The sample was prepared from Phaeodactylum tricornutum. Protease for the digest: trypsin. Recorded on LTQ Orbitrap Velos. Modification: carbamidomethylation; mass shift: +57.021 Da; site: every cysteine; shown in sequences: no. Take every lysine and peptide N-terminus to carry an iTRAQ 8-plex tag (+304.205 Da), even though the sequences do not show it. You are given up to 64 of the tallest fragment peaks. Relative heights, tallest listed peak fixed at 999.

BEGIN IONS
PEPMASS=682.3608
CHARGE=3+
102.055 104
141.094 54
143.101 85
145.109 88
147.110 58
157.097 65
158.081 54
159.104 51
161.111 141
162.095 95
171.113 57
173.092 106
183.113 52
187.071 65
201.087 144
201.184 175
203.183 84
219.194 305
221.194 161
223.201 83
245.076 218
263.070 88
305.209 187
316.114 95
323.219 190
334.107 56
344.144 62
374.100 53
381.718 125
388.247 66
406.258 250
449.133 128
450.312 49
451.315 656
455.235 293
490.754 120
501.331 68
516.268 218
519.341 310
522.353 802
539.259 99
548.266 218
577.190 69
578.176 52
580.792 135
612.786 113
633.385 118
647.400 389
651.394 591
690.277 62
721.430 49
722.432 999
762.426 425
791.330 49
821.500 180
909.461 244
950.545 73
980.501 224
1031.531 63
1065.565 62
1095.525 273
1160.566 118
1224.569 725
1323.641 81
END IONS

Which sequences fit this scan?
1) TLQDM(ox)ADEVAEAK [99%]

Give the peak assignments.
451.315: y1, 522.353: y2, 651.394: y3, 722.432: y4, 821.500: y5, 950.545: y6, 1065.565: y7, 406.258: b1, 519.341: b2, 647.400: b3, 762.426: b4, 909.461: b5, 980.501: b6, 1095.525: b7, 1224.569: b8, 1323.641: b9, 633.385: y3-H2O, 501.331: b2-H2O, 1031.531: b7-CH4SO, 1160.566: b8-CH4SO, 171.113: VA internal, 173.092: AE-CO internal, 187.071: AD internal, 201.087: AE internal, 245.076: DE internal, 263.070: DM(ox) internal, 316.114: ADE internal, 334.107: DM(ox)A internal, 344.144: DEV internal, 449.133: DM(ox)AD internal, 102.055: Imm-E, 305.209: cleaved tag

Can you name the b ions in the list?
b1, b2, b3, b4, b5, b6, b7, b8 and b9.

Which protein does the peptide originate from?
CHORD domain-containing protein (PTTT1_LOCUS38897, A0A8J9TTU7), residues 105 to 117.

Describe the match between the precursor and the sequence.
The calculated m/z is 682.3609, so the error is -0.1 ppm.